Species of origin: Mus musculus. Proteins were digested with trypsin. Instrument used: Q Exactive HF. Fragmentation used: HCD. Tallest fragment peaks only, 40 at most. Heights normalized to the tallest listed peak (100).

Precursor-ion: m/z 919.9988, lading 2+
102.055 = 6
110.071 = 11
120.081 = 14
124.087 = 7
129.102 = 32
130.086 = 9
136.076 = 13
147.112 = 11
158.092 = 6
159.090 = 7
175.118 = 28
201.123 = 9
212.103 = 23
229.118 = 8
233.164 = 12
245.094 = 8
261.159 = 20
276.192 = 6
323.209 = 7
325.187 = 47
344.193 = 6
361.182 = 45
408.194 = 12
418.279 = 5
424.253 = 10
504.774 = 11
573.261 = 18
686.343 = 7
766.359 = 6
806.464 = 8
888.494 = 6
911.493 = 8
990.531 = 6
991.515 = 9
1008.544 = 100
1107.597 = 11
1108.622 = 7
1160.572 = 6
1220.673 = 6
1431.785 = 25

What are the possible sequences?
LFM(ox)PNLVPPKIPDGER, 0.99

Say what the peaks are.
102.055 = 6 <imm. E>
110.071 = 11 <unassigned>
120.081 = 14 <imm. F>
124.087 = 7 <unassigned>
129.102 = 32 <unassigned>
130.086 = 9 <unassigned>
136.076 = 13 <unassigned>
147.112 = 11 <unassigned>
158.092 = 6 <y1-NH3>
159.090 = 7 <unassigned>
175.118 = 28 <y1>
201.123 = 9 <unassigned>
212.103 = 23 <int PN>
229.118 = 8 <unassigned>
233.164 = 12 <a2>
245.094 = 8 <int M(ox)P>
261.159 = 20 <b2>
276.192 = 6 <unassigned>
323.209 = 7 <int PPK>
325.187 = 47 <int PNL>
344.193 = 6 <b3-CH4SO>
361.182 = 45 <y3>
408.194 = 12 <b3>
418.279 = 5 <unassigned>
424.253 = 10 <int PNLV>
504.774 = 11 <y9(2+)>
573.261 = 18 <y5>
686.343 = 7 <y6>
766.359 = 6 <unassigned>
806.464 = 8 <unassigned>
888.494 = 6 <unassigned>
911.493 = 8 <y8>
990.531 = 6 <y9-H2O>
991.515 = 9 <y9-NH3>
1008.544 = 100 <y9>
1107.597 = 11 <unassigned>
1108.622 = 7 <unassigned>
1160.572 = 6 <unassigned>
1220.673 = 6 <unassigned>
1431.785 = 25 <y13>

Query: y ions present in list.
y1, y3, y5, y6, y8, y9 and y13.

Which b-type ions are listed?
b2 and b3.

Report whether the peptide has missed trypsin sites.
n = 1; after K10.

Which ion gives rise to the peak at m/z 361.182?
m/z 361.182 is identified as y3, representing the last 3 residues (GER), charge 1+.